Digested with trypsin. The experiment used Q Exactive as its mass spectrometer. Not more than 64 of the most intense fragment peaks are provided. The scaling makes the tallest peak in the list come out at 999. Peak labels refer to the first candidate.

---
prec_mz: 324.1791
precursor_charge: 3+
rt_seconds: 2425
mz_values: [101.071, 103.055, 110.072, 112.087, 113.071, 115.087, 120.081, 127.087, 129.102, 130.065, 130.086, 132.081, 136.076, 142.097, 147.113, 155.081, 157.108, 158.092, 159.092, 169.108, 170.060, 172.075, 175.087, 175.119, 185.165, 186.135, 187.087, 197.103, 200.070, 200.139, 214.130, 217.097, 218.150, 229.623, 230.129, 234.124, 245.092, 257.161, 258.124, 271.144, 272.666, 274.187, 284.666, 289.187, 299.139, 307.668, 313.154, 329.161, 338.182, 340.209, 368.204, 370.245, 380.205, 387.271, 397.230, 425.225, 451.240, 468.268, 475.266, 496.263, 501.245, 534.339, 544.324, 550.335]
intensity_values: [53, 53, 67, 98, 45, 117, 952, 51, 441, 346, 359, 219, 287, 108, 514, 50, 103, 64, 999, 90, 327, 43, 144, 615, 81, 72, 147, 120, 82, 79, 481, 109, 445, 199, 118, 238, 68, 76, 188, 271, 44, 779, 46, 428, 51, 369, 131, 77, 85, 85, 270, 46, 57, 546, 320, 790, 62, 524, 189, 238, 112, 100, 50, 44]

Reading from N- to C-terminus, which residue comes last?
K = lysine.

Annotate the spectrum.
{"y1 +K": 147.11, "y2 +A": 218.15, "y3 +A": 289.19, "y4 +W": 475.27, "b2 +RG": 214.13, "b4 +PG": 368.20, "b5 +G": 425.23, "b6 +A": 496.26, "y1-18": 129.10, "y1-17": 130.09, "y2-18": 200.14, "y4-17^2": 229.62, "b2-17": 197.10, "a2": 186.14, "a4": 340.21, "a5": 397.23, "a6": 468.27, "internal AWA": 329.16, "imm. R-17": 112.09, "imm. W": 159.09}

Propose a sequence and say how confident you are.
- RGPGGAWAAK (0.99)

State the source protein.
Serum amyloid A protein (SAA1, P19857), residues 45 to 54 (shared; other genes: 8).